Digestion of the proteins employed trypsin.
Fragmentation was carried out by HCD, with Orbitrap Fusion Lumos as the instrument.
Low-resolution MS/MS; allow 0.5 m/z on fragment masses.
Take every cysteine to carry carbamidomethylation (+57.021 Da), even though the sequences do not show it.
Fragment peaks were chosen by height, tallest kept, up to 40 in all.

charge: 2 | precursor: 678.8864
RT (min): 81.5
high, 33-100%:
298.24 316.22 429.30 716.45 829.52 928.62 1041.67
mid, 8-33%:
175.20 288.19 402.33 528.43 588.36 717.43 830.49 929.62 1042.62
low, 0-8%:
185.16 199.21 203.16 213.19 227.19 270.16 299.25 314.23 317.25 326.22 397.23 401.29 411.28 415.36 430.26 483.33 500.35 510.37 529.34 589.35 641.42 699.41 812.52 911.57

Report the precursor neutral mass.
1355.758 Da. Working: subtract the proton mass 1.00728 from the m/z, then multiply by 2.

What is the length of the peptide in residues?
Residue count: 11.

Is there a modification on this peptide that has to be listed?
No, there is none to report.

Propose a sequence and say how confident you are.
DSLLVIQWNIR 0.99

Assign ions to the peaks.
y1+ (175.20), b2-H2O+ (185.16), b2+ (203.16), y2-H2O+ (270.16), a3+ or y2+ (288.19), b3-H2O+ (298.24), b3+ (316.22), a4+ (401.29), y3+ (402.33), b4-H2O+ (411.28), y6++ (415.36), b4+ (429.30), b4+ iso1 (430.26), a5+ (500.35), b5-H2O+ (510.37), b5+ (528.43), b5+ iso1 (529.34), y4+ (588.36), y4+ iso1 (589.35), b6+ (641.42), y5-NH3+ (699.41), y5+ (716.45), y5+ iso1 (717.43), y6-NH3+ (812.52), y6+ (829.52), y6+ iso1 (830.49), y7-NH3+ (911.57), y7+ (928.62), y7+ iso1 (929.62), y8+ (1041.67), y8+ iso1 (1042.62)